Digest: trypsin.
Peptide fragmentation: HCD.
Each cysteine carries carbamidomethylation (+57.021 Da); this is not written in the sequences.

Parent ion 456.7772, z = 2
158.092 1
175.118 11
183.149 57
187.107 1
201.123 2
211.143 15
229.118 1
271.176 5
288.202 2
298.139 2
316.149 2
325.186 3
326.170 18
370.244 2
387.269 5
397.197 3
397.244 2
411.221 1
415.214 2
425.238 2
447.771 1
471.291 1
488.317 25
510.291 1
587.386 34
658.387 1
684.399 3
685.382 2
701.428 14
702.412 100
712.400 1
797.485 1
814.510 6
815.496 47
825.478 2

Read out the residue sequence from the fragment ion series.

At charge 2+, a precursor m/z of 456.7772 gives a neutral mass of 911.540 Da.

With water plus a proton (19.018) as the starting point, the y ladder from the C-terminus reads:
y1 175.118: +156.100 = R
y2 288.202: +113.084 = L/I
y3 387.269: +99.067 = V
y4 488.317: +101.048 = T
y5 587.386: +99.069 = V
y6 702.412: +115.026 = possibly D
y7 815.496: +113.084 = L/I
Spacing between the final y ion and MH+: 97.05 = P

b ladder from the N-terminus, baseline proton = 1.007:
b2 211.143: +210.136 = possibly L/I + P
b3 326.170: +115.027 = possibly D
b4 425.238: +99.068 = V

These steps get as far as PL<gap 115.027>VTVLR, leaving the gaps open. L stands for leucine or isoleucine, which have the same mass.

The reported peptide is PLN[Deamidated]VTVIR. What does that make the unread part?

N[Deamidated] weighs 115.027, for the gap of 115.027.
The peptide's calculated mass is 911.544 Da.

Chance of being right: 0.99
Ion assignments:
y1-NH3	158.092
y1	175.118
a2	183.149
VT internal	201.123
b2	211.143
LN[Deamidated] internal	229.118
y2-NH3	271.176
y2	288.202
N[Deamidated]VT-H2O internal	298.139
N[Deamidated]VT internal	316.149
b3	326.170
y3-NH3	370.244
y3	387.269
a4	397.244
b4	425.238
precursor-H2O++	447.771
y4-NH3	471.291
y4	488.317
y5	587.386
y6-H2O	684.399
y6-NH3	685.382
y6	702.412
y7-H2O	797.485
y7	815.496